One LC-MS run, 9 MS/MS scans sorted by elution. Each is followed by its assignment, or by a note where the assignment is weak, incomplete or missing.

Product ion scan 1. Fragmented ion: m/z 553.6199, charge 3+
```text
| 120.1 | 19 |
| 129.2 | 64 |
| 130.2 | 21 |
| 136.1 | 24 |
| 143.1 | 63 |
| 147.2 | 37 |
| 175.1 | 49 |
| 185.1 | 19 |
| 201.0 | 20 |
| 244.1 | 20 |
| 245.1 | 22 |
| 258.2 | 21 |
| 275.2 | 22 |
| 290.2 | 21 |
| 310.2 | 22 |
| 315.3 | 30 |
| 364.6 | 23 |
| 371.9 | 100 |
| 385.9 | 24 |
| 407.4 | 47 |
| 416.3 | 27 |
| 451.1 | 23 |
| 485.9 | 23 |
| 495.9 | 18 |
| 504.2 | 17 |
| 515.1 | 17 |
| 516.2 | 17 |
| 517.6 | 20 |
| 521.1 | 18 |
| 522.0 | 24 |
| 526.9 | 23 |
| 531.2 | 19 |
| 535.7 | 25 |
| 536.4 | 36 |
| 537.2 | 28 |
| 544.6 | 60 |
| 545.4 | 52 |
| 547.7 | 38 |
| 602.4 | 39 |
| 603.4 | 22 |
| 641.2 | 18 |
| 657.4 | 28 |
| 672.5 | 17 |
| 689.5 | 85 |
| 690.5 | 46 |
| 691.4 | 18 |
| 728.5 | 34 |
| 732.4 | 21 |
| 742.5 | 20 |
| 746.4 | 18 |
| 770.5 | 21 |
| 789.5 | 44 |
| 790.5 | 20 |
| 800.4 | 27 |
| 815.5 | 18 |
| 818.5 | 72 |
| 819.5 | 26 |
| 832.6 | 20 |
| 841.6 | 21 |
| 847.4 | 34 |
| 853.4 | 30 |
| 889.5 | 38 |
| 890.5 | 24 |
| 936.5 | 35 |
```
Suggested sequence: KRDE(+57.02)ALAESGELQR
Confidence: 0.55
Could also be: KRD(+57.02)EALAESGELQR (0.35)
Same sequence; the site is what is uncertain.
Fragment matches for the first candidate: 143.1 [b2++], 175.1 [y1], 385.9 [b6++], 416.3 [y3], 485.9 [b8++], 545.4 [y4], 547.7 [precursor-H2O+++], 602.4 [y5], 657.4 [b5], 689.5 [y6], 690.5 [y6 isotope], 742.5 [a6], 770.5 [b6], 818.5 [y7], 819.5 [y7 isotope], 841.6 [b7], 889.5 [y8], 890.5 [y8 isotope]

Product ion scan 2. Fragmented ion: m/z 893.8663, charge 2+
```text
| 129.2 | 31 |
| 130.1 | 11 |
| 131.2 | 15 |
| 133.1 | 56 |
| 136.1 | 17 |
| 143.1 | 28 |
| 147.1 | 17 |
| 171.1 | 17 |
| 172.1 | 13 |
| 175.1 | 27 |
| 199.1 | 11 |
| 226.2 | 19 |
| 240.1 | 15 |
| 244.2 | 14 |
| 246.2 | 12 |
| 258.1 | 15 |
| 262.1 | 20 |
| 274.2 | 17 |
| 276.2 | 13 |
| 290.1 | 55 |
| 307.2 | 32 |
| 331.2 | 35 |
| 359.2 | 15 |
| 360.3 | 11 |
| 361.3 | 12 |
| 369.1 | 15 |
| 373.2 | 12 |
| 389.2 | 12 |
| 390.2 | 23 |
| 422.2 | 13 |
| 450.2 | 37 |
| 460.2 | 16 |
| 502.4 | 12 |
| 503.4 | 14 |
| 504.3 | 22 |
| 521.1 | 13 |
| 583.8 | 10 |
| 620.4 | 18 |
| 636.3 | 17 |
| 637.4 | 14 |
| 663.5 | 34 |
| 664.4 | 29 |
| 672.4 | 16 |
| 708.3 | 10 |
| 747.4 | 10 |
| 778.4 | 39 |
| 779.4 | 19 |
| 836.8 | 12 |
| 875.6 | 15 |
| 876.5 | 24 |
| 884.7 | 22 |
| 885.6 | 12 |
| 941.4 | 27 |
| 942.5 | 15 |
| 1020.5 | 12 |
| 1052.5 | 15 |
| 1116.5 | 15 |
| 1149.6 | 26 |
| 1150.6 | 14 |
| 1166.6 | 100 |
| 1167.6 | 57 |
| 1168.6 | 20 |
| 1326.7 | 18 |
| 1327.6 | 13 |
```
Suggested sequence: AVC(+57.02)EC(+57.02)PQYDC(+57.02)LNEK selected as M+1
Confidence: 0.99
Elemental formula: C72H112N20O27S3
Fragment matches: 129.2 [y1-H2O], 136.1 [immonium Y], 143.1 [a2], 147.1 [y1], 171.1 [b2], 276.2 [y2], 331.2 [b3], 373.2 [y3-NH3], 390.2 [y3], 460.2 [b4], 503.4 [y4], 583.8 [y9++], 620.4 [b5], 663.5 [y5], 778.4 [y6], 779.4 [y6 isotope], 884.7 [precursor-H2O++], 941.4 [y7], 942.5 [y7 isotope], 1052.5 [y8-NH3], 1166.6 [y9], 1167.6 [y9 isotope], 1326.7 [y10], 1327.6 [y10 isotope]

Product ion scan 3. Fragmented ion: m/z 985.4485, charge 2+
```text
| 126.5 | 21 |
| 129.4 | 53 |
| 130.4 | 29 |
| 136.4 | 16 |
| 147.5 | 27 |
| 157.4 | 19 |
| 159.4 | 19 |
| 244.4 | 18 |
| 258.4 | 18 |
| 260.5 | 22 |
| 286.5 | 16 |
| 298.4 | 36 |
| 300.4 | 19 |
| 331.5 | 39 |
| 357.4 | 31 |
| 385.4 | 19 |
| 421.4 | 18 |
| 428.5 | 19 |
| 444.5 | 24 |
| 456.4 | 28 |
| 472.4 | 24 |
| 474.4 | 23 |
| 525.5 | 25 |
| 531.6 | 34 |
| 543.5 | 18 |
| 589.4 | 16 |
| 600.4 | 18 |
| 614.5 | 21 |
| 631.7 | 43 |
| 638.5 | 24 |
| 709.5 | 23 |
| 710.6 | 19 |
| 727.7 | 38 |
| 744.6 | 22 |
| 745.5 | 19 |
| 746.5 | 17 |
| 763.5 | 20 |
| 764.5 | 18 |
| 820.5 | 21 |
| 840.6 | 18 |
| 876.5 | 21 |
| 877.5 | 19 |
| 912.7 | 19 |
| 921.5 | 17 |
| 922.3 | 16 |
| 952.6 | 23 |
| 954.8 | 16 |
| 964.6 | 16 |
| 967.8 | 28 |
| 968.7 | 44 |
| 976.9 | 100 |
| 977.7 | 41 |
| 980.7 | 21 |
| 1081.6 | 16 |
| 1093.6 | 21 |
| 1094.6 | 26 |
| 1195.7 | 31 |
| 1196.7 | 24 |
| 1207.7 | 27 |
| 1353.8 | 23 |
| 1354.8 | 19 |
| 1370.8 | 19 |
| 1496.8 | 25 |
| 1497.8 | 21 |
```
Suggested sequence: SPDGDKYIEC(+57.02)TENEAIK selected as M+1
Confidence: 0.99
Elemental formula: C82H129N21O33S
Fragment matches: 129.4 [y1-H2O], 136.4 [immonium Y], 147.5 [y1], 157.4 [a2], 260.5 [y2], 300.4 [b3], 331.5 [y3], 357.4 [b4], 444.5 [a5], 472.4 [b5], 600.4 [b6], 763.5 [b7], 876.5 [b8], 964.6 [y8], 1093.6 [y9]

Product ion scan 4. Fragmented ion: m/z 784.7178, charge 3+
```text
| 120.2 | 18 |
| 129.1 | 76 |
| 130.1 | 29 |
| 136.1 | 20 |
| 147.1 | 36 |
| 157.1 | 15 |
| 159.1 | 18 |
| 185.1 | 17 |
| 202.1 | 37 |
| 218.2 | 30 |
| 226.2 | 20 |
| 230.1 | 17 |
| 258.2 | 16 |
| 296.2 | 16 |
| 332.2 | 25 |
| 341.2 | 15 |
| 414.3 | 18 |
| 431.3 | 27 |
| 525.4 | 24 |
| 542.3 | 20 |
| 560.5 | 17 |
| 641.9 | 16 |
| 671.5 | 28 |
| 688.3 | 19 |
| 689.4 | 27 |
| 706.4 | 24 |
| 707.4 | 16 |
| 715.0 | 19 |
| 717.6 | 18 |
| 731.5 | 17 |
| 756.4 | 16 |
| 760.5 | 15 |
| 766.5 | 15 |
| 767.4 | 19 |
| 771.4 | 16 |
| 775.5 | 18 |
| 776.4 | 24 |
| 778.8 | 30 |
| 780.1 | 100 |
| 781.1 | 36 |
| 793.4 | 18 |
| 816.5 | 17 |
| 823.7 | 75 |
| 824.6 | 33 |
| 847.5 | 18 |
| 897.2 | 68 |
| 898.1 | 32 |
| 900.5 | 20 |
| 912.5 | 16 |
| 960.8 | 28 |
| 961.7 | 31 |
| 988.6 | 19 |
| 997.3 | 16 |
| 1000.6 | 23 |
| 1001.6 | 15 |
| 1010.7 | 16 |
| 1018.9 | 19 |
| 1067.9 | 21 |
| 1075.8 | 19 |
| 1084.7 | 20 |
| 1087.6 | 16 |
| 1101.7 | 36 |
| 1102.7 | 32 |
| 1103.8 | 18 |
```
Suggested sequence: SNNDKFSPC(+57.02)SLTAIRDNVNAK selected as M+1
Confidence: 0.99
Elemental formula: C97H159N31O35S
Fragment matches: 120.2 [immonium F], 129.1 [y1-H2O], 147.1 [y1], 185.1 [b2-NH3], 202.1 [b2], 218.2 [y2], 332.2 [y3], 414.3 [y4-NH3], 431.3 [y4], 542.3 [b5-NH3 or y10-H2O++], 560.5 [b10-H2O++], 688.3 [b6-H2O], 706.4 [b6], 731.5 [y13++], 775.5 [b7-H2O], 776.4 [b7-NH3], 780.1 [y14++], 793.4 [b7], 816.5 [y7], 823.7 [y15++], 897.2 [y16++], 912.5 [y8-NH3], 1000.6 [y9], 1001.6 [y9 isotope], 1010.7 [b18++], 1018.9 [y18++], 1067.9 [b19++], 1075.8 [y19++], 1084.7 [y10-NH3], 1101.7 [y10]

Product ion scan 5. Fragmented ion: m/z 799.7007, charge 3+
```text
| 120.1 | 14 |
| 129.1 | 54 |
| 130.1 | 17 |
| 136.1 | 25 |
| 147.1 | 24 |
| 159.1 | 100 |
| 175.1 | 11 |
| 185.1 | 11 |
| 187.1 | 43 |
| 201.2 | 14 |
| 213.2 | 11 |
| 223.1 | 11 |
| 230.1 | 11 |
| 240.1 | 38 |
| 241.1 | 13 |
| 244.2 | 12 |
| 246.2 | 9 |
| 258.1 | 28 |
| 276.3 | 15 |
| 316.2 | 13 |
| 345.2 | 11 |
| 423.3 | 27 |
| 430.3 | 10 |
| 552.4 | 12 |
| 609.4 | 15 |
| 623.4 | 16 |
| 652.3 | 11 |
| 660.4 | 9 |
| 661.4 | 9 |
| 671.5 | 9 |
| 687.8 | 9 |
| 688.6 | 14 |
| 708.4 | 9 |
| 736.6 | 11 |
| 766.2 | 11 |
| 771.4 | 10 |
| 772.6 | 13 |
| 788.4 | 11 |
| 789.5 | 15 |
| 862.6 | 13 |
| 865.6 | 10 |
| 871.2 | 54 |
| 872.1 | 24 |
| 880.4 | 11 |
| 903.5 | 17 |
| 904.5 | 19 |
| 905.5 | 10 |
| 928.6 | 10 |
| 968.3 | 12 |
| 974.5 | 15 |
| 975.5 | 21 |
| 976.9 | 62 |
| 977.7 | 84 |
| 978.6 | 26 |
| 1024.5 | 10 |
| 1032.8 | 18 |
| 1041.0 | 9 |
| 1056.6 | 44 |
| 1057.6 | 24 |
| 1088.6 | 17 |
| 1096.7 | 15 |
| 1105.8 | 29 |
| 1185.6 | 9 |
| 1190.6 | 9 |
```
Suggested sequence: SVEQPDQRPYTDDELAEFEK selected as M+1
Confidence: 0.99
Elemental formula: C103H154N26O40
Fragment matches: 120.1 [immonium F], 129.1 [y1-H2O], 136.1 [immonium Y], 147.1 [y1], 159.1 [a2], 187.1 [b2], 258.1 [y2-H2O], 276.3 [y2], 316.2 [b3], 423.3 [y3], 552.4 [y4], 623.4 [y5], 736.6 [y6], 766.2 [b13++ or b7-H2O], 865.6 [y7], 871.2 [y14++], 928.6 [y15++], 976.9 [y16++], 1041.0 [y17++], 1105.8 [y18++]

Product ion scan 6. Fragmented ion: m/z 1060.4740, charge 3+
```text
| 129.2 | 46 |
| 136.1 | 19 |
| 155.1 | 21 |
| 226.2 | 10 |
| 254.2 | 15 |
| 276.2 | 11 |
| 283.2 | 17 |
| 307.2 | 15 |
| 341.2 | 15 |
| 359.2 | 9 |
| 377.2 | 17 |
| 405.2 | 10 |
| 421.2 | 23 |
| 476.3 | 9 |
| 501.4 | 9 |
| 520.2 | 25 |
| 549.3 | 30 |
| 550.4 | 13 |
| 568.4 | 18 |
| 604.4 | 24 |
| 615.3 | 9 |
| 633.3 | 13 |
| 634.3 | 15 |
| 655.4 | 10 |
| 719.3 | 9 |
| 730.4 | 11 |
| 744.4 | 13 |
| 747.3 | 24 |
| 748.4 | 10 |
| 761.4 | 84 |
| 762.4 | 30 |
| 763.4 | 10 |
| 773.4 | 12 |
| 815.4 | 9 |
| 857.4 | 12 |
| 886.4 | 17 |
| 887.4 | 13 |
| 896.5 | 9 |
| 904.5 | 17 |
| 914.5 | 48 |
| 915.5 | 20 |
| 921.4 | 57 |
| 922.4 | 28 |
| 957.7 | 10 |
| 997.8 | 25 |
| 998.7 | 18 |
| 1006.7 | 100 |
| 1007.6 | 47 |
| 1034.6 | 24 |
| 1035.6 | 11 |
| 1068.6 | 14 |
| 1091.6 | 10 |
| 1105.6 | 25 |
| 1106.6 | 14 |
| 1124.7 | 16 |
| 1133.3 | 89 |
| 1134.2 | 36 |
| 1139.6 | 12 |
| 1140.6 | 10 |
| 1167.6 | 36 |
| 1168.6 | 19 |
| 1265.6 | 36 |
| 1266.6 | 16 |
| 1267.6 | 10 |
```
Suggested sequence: YFKESC(+57.02)VPGVPSGYDNLC(+57.02)ALC(+57.02)PDKNC(+57.02)K selected as M+1
Confidence: 0.95
Elemental formula: C136H208N36O44S4
Fragment matches: 129.2 [y1-H2O], 136.1 [immonium Y], 283.2 [a2], 307.2 [y2], 421.2 [y3], 549.3 [y4], 568.4 [b4], 655.4 [b5], 744.4 [y6-NH3], 761.4 [y6], 762.4 [y6 isotope], 815.4 [b6], 896.5 [b7-H2O], 904.5 [y7-NH3], 914.5 [b7 or y15++], 921.4 [y7], 922.4 [y7 isotope], 957.7 [b17++], 1006.7 [y17++], 1034.6 [y8], 1035.6 [y8 isotope], 1068.6 [b9], 1105.6 [y9], 1106.6 [y9 isotope], 1133.3 [y20++], 1167.6 [b10], 1168.6 [b10 isotope], 1265.6 [y10], 1266.6 [y10 isotope]

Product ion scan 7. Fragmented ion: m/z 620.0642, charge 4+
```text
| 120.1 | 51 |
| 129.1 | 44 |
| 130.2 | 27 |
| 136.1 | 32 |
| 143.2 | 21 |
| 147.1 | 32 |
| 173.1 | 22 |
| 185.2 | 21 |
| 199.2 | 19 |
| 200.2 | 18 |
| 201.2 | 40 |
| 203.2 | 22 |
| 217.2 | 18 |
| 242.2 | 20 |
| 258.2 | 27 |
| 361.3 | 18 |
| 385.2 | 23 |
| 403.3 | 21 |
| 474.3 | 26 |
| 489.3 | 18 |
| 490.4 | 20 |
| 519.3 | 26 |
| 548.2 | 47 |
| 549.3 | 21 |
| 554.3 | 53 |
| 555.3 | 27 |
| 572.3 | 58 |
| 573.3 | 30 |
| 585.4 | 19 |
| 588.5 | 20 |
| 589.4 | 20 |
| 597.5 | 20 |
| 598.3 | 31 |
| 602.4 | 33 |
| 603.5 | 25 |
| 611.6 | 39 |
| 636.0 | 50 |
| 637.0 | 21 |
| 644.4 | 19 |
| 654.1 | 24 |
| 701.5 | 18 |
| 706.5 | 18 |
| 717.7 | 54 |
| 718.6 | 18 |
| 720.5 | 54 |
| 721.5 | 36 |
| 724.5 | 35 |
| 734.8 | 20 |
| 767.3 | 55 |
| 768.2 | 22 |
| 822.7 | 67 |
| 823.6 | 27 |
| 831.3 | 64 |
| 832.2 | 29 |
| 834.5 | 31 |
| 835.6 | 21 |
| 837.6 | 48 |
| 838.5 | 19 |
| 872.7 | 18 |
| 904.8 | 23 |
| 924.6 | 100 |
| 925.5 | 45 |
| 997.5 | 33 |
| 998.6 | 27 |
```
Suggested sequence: QEAENPFQVTC(+57.02)DKDKIEIALK selected as M+1
Confidence: 0.98
Elemental formula: C107H174N28O37S
Fragment matches: 120.1 [immonium F], 129.1 [y1-H2O], 147.1 [y1], 242.2 [y2-H2O], 258.2 [b2], 554.3 [b5-H2O or y14+++], 572.3 [b5], 636.0 [y16+++], 701.5 [b12-H2O++], 717.7 [y12++], 767.3 [y13++], 831.3 [y14++], 904.8 [y15++]

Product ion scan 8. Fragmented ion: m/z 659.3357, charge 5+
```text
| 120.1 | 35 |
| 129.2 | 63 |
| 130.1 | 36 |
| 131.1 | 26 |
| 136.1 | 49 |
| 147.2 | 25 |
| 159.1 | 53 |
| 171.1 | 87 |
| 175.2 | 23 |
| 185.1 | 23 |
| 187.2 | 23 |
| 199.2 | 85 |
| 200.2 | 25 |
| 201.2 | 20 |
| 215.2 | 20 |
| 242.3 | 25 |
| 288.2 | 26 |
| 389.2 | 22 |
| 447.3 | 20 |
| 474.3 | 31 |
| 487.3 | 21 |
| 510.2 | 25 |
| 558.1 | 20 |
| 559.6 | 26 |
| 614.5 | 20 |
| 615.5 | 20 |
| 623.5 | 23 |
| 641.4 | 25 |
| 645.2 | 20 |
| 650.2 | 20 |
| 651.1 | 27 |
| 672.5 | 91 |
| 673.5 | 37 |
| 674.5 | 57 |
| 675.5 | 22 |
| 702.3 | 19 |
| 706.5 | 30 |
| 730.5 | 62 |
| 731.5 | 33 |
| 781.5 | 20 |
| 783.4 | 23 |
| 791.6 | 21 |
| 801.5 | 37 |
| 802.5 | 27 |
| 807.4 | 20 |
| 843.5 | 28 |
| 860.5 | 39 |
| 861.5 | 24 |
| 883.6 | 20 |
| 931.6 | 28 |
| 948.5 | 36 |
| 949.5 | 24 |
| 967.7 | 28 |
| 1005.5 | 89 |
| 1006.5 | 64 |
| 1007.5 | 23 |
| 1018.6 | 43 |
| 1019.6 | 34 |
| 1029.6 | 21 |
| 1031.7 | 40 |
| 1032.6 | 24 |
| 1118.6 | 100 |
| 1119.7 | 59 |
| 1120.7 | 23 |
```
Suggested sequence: LQEIHPENAEEISAKQDEIVSAWGNLKDK selected as M+1
Confidence: 0.98
Elemental formula: C143H227N39O50
Fragment matches: 129.2 [y1-H2O], 147.2 [y1], 159.1 [immonium W], 242.3 [b2], 559.6 [y10++], 674.5 [y6], 675.5 [y6 isotope], 781.5 [b14++], 843.5 [y7-NH3], 860.5 [y7], 861.5 [y7 isotope], 931.6 [y8], 1018.6 [y9], 1019.6 [y9 isotope], 1031.7 [b18++]

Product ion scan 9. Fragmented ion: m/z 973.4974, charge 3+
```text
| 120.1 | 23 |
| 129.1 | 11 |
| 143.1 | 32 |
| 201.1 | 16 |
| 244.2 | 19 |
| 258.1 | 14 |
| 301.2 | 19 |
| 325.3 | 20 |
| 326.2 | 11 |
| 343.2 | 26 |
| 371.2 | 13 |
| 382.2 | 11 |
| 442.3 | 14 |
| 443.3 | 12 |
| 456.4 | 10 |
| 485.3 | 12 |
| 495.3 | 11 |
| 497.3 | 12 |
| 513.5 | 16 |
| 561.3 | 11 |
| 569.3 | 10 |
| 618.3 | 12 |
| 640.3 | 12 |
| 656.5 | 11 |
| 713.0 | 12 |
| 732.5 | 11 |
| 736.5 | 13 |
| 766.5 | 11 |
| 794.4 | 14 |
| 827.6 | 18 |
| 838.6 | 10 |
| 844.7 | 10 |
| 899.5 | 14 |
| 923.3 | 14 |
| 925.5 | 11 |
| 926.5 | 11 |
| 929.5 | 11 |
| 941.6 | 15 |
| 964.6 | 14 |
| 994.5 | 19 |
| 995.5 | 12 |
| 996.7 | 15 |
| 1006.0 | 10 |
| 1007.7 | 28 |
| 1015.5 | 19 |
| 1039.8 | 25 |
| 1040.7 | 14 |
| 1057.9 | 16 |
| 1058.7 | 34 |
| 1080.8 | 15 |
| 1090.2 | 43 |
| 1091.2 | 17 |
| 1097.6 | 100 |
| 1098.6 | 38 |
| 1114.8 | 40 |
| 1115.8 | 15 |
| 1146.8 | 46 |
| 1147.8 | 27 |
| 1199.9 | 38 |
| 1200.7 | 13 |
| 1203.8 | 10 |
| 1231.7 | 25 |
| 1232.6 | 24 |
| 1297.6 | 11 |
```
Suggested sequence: AAISLGILTSEQFDQWVRPEDM(+15.99)LGPK selected as M+1
Confidence: 0.99
Elemental formula: C130H205N33O41S
Fragment matches: 120.1 [immonium F], 129.1 [y1-H2O], 143.1 [b2], 244.2 [y2], 301.2 [y3], 325.3 [b4-H2O], 343.2 [b4], 456.4 [b5], 485.3 [a6], 495.3 [b6-H2O], 513.5 [b6], 561.3 [y5], 736.5 [y12++], 1039.8 [y17++], 1058.7 [y9], 1090.2 [y18++], 1146.8 [y19++], 1231.7 [y21++]

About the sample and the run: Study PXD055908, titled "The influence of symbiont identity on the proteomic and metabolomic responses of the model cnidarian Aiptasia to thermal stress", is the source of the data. Sample source (organism): Exaiptasia diaphana. Sample details: material: host tissue fraction (symbionts removed). The digesting enzyme was trypsin. MS instrument: Orbitrap Fusion Lumos | fragmentation: HCD. MS2 resolution: low (0.5 m/z tolerance).